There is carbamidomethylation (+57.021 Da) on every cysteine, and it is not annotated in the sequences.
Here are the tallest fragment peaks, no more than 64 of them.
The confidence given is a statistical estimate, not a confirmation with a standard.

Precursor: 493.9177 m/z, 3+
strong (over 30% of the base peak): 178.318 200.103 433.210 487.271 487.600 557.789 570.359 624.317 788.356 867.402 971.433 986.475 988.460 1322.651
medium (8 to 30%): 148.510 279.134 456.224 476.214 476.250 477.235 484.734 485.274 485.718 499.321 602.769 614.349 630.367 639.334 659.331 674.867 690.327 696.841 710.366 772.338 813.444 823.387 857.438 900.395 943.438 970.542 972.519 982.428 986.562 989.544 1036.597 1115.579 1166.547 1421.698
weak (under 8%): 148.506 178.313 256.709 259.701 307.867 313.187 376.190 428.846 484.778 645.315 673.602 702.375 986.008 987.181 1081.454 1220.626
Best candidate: AMFKEDQDAIRR [0.99]
Formula: C62H102N20O20S; Share of listed intensity explained: 28%; Backbone bonds with an ion: 9 of 11; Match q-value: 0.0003; Precursor neutral mass: 1478.731 Da; Order taken from the database: D6-Q7, A9-I10
Peak labels:
ion	m/z
z4	499.321
z9 2+	557.789
z5	614.349
c5	624.317
y5	630.367
y10 2+	639.334
z11 2+	696.841
z7	857.438
c7	867.402
c8	982.428
z8	986.475
z9+H	1115.579
c10	1166.547
c11	1322.651

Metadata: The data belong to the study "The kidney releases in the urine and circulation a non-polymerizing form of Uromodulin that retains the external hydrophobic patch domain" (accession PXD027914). Recorded for this sample: organism: Homo sapiens; method: Orbitrap Fusion Lumos, trypsin digest, EThcD. The protease here was trypsin. Method used for fragmentation: EThcD.